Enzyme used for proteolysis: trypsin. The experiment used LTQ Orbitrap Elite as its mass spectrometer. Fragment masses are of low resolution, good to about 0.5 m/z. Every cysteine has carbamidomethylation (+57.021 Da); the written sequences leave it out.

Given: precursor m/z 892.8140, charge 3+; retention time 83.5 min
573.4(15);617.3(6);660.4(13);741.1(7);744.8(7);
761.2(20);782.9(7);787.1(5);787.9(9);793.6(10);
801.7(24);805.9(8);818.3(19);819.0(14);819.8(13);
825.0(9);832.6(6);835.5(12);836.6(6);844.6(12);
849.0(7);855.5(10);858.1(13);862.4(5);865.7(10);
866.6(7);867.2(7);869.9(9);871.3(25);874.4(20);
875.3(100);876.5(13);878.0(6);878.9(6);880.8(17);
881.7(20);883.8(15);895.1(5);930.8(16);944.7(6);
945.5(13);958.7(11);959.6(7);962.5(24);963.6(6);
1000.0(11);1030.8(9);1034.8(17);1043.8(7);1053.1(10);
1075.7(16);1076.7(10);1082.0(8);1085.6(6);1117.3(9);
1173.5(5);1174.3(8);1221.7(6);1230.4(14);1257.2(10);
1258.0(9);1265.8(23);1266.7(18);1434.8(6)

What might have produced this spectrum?
TTPTGGKDLTFLQQLLSGGTSGANIAK
Chance of being right: 99%

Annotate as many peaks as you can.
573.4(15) y(6);617.3(6) none;660.4(13) y(7);741.1(7) none;744.8(7) b(14)(2+);
761.2(20) y(8);782.9(7) none;787.1(5) none;787.9(9) none;793.6(10) none;
801.7(24) b(15)(2+);805.9(8) none;818.3(19) y(9);819.0(14) none;819.8(13) none;
825.0(9) none;832.6(6) none;835.5(12) none;836.6(6) none;844.6(12) none;
849.0(7) b(16)-H2O(2+);855.5(10) none;858.1(13) b(16)(2+);862.4(5) none;865.7(10) none;
866.6(7) none;867.2(7) none;869.9(9) none;871.3(25) b(9);874.4(20) none;
875.3(100) y(10);876.5(13) y(10)+i;878.0(6) none;878.9(6) none;880.8(17) none;
881.7(20) none;883.8(15) none;895.1(5) none;930.8(16) none;944.7(6) none;
945.5(13) none;958.7(11) b(19)(2+);959.6(7) none;962.5(24) y(11);963.6(6) y(11)+i;
1000.0(11) b(20)-H2O(2+);1030.8(9) none;1034.8(17) none;1043.8(7) none;1053.1(10) none;
1075.7(16) y(12);1076.7(10) y(12)+i;1082.0(8) none;1085.6(6) none;1117.3(9) none;
1173.5(5) b(24)(2+);1174.3(8) none;1221.7(6) none;1230.4(14) b(25)(2+);1257.2(10) none;
1258.0(9) none;1265.8(23) b(26)(2+);1266.7(18) none;1434.8(6) none

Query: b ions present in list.
b9, b14, b15, b16, b19, b24, b25 and b26.

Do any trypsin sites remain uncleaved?
n = 1; after K7.

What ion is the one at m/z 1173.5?
It is b(24)(2+) at m/z 1173.5: the first 24 residues (TTPTGGKDLTFLQQLLSGGTSGAN), charge 2+.